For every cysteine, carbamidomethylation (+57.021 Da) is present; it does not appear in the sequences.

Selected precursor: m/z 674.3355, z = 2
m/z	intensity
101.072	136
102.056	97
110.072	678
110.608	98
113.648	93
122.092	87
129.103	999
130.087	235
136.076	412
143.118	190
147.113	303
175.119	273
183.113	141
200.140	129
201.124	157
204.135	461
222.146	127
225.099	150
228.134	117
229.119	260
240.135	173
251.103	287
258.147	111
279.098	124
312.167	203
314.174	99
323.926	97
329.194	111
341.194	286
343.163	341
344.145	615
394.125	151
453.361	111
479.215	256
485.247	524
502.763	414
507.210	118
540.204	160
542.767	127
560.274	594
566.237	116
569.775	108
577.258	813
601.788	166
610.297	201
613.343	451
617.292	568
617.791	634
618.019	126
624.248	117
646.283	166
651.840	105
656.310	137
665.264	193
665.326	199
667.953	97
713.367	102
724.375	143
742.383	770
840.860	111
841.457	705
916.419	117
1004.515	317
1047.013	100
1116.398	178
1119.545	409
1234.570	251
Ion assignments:
y1 +K	147.11
y2 +G	204.14
y3 +H	341.19
y5 +GS	485.25
y6 +K	613.34
y7 +E	742.38
y8 +V	841.46
y9 +Y	1004.52
y9^2	502.76
y10 +D	1119.55
y10^2	560.27
y11 +N(deam)	1234.57
y11^2	617.79
b2 +IN(deam)	229.12
b3 +D	344.15
b4 +Y	507.21
y1-H2O	129.10
y1-NH3	130.09
y7-H2O	724.38
a2	201.12
a4	479.22
prec-H2O^2	665.33
internal-SH	225.10
internal-EK-H2O	240.14
internal-DY-CO	251.10
internal-EK	258.15
internal-DY	279.10
internal-N(deam)DY	394.13
imm. E	102.06
imm. H	110.07
imm. Y	136.08
Leading candidate: IN(deam)DYVEKGSHGK (0.90)
Modified residues: deamidation on N2 | Chemical formula: C58H90N16O21 | Theoretical neutral mass: 1346.6466 Da | Mass error: +7.3 ppm | Bond coverage: 10 of 11 | Taxon: Bos taurus | Observed mass: 1346.656 Da | Order not fixed by the main ion series: G8-S9

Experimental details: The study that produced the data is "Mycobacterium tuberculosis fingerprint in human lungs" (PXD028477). Organisms in this study: Homo sapiens and Mycobacterium tuberculosis H37Rv. The sample: material: exhaled breath condensate; extract: total protein, trypsin digest. The protease used was trypsin. MS/MS acquired on Q Exactive HF-X.